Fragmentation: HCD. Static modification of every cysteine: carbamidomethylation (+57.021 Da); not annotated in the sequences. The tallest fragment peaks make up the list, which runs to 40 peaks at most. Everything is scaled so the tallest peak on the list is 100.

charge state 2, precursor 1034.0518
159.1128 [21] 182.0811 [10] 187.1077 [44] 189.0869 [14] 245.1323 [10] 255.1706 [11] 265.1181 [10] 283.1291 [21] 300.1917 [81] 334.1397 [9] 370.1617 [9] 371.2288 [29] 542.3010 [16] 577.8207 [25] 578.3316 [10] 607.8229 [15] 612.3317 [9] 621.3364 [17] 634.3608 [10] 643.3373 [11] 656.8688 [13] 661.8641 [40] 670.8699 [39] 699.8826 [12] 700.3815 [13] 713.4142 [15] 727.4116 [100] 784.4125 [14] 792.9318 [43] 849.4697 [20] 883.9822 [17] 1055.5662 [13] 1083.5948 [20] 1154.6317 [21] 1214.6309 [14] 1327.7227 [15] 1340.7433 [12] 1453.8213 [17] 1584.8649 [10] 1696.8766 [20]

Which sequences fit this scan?
1) SVIAPLAEHHVSVLMLSTY, probability 0.99

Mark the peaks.
y1 at 182.0811, y2 at 283.1291, y3 at 370.1617, y15 at 1696.8766, b2 at 187.1077, b3 at 300.1917, b4 at 371.2288, b10 at 1055.5662, b11 at 1154.6317, b11 2+ at 577.8207, b12 2+ at 621.3364, b13 at 1340.7433, b13 2+ at 670.8699, b14 at 1453.8213, b14 2+ at 727.4116, b15 at 1584.8649, b15 2+ at 792.9318, b16 2+ at 849.4697, y2-H2O at 265.1181, b12-H2O 2+ at 612.3317, b13-H2O 2+ at 661.8641, b17-H2O 2+ at 883.9822, a2 at 159.1128, int ST at 189.0869, int LM at 245.1323

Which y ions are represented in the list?
y1, y2, y3 and y15.

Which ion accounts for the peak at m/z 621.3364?
m/z 621.3364 = b12 2+; the first 12 residues (SVIAPLAEHHVS), charge 2+.

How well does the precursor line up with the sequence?
The m/z should be 1034.0508 in theory, so the error is +1.0 ppm.